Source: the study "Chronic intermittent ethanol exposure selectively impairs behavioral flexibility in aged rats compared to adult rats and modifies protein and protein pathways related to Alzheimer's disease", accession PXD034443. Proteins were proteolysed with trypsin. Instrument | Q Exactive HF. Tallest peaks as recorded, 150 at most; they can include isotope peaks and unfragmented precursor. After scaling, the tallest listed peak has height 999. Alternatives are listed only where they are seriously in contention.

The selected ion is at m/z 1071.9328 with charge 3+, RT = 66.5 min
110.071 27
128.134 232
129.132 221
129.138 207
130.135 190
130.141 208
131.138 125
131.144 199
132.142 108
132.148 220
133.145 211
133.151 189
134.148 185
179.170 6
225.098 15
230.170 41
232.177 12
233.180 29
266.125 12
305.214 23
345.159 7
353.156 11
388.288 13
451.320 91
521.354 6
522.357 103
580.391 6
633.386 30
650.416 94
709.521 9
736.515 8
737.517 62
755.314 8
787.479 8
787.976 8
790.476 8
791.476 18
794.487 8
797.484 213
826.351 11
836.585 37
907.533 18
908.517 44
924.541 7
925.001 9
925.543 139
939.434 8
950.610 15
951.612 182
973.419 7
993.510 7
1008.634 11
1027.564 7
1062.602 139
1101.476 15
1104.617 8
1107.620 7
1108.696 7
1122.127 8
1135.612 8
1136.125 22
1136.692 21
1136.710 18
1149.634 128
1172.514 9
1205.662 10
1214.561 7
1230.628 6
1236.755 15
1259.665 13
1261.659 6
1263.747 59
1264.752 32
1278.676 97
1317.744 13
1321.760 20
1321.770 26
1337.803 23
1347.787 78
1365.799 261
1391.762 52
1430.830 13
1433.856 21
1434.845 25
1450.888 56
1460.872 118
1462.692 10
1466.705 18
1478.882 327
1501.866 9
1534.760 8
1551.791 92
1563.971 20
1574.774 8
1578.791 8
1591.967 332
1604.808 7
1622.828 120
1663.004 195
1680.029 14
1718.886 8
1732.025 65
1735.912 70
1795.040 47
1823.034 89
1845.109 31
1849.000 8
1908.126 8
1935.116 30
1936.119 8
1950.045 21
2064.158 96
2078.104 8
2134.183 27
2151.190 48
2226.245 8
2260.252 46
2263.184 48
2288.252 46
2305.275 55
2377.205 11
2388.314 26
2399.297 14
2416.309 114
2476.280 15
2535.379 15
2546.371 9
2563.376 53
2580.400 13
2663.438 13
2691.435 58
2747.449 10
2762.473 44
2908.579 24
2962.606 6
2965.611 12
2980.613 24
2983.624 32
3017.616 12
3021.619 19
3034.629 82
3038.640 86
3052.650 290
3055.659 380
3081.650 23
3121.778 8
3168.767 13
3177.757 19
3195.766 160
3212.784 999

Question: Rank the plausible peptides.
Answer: [+304.2071]-K[+304.2071]VDGQQTIIAC[+57.0215]IESHQFQAK[+304.2071] (99%)

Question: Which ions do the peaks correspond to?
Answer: b9 1591.97, b8 1478.88, b7 1365.80, reporter ion 128.13, reporter ion 129.13, reporter ion 132.15, y4 797.48, reporter ion 133.15, reporter ion 130.14, reporter ion 129.14, reporter ion 131.14, b10 1663.00, reporter ion 130.14, reporter ion 133.15, reporter ion 134.15, b3 951.61, y5 925.54, y6 1062.60, y7 1149.63, reporter ion 131.14, y11 1622.83, b8-18 1460.87, reporter ion 132.14, y2 522.36, y8 1278.68, y3 650.42, y10 1551.79, y1 451.32, b11 1823.03, b7-18 1347.79, y12 1735.91, b1 737.52, a8 1450.89, y9 1391.76, y17 2263.18, a11 1795.04, y5-17 908.52, b2 836.59, y3-17 633.39, Imm-H 110.07, b14-18 2134.18, tag ion 305.21, a7 1337.80, b15-18^2 1136.13, y14 1950.05, b5 1136.69, a9 1563.97, int SH 225.10, b16-18 2399.30, int HQ 266.13, int SHQ 353.16, b4 1008.63, a1 709.52, y13^2 925.00, b17-18 2546.37, y13 1849.00, b9-18^2 M+1 787.98, y10-17 1534.76, y12-17 1718.89, b9-18^2 787.48, y15 2078.10, y11-18 1604.81, a5 1108.70, int IAC[+57.0215] 345.16, y8-17 1261.66, y19-17^2 1230.63

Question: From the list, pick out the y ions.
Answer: y1, y2, y3, y4, y5, y6, y7, y8, y9, y10, y11, y12, y13, y14, y15 and y17.

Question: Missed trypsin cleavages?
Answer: The count is 1, after K1.